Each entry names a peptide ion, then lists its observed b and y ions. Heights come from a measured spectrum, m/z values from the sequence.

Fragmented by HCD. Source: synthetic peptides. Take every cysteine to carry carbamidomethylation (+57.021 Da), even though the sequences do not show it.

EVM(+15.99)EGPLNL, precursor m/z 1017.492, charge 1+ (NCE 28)
229.12   6 b2
246.14   25 y2
359.23   3 y3
376.15   24 b3
456.28   100 y4
505.20   12 b4
513.30   56 y5
562.22   30 b5
642.35   26 y6
659.27   22 b6
772.35   42 b7
789.38   25 y7
886.40   17 b8

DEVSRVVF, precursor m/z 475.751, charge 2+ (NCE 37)
166.09   33 y1
245.08   57 b2
265.15   7 y2
294.14   4 b5^2
344.15   2 b3
520.32   7 y4
587.28   42 b5
607.36   83 y5
686.35   19 b6
706.42   100 y6
785.42   8 b7
835.47   1 y7

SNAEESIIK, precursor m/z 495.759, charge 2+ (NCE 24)
147.11   18 y1
202.08   68 b2
260.20   14 y2
273.12   17 b3
359.70   1 y6^2
373.28   3 y3
395.22   5 y7^2
402.16   3 b4
452.24   7 y8^2
460.31   17 y4
531.20   1 b5
589.36   61 y5
718.40   47 y6
731.32   1 b7
789.44   100 y7
844.40   1 b8
903.48   3 y8

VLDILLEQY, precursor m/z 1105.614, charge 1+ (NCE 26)
182.08   2 y1
213.16   3 b2
310.14   13 y2
328.19   24 b3
439.18   6 y3
441.27   58 b4
552.27   14 y4
554.35   100 b5
665.35   21 y5
667.44   55 b6
796.48   50 b7
893.46   1 y7
924.54   28 b8